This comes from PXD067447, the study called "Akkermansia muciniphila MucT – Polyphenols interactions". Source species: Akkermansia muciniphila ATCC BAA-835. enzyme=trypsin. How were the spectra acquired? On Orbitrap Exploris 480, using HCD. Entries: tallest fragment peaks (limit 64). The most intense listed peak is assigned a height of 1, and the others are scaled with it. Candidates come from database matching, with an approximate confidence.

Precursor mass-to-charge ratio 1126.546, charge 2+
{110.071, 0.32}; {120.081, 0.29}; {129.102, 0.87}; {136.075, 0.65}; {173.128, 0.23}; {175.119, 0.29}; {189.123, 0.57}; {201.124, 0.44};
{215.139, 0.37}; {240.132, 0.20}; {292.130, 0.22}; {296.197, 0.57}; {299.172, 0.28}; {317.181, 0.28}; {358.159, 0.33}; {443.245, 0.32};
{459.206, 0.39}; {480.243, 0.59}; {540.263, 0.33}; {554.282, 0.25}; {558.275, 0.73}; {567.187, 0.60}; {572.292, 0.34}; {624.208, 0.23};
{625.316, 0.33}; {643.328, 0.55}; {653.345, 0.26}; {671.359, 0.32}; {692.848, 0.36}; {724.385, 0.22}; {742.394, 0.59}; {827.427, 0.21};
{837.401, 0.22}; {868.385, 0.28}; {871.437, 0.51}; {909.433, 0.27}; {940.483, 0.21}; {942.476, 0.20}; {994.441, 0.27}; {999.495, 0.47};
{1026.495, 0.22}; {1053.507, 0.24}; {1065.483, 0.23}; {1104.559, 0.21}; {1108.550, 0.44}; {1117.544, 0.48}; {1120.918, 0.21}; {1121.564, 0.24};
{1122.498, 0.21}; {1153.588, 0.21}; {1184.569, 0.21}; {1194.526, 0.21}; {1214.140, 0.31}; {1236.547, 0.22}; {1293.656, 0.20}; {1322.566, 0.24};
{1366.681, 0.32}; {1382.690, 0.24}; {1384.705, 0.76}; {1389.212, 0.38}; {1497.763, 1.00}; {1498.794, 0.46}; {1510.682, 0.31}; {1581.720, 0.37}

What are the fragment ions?
y(2) (189.12); y(4) (317.18); y(5) (480.24); y(9) (868.39); y(14) (1510.68); y(15) (1581.72); b(2) (201.12); b(4) (443.25); b(5) (558.28); b(6) (671.36); b(7) (742.39); b(8) (871.44); b(9) (999.50); b(12) (1384.71); b(12)²⁺ (692.85); b(13) (1497.76); y(4)-H2O (299.17); y(12)-NH3 (1236.55); b(3)-H2O (296.20); b(5)-H2O (540.26); b(6)-H2O (653.35); b(7)-H2O (724.39); b(12)-H2O (1366.68); a(2) (173.13); parent-H2O²⁺ (1117.54); internal TL (215.14); internal YGA (292.13); internal LED (358.16); internal TLED (459.21); imm(Y) (136.08)

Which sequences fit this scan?
VTLEDLAEQQKEIGCDYGAGI, confident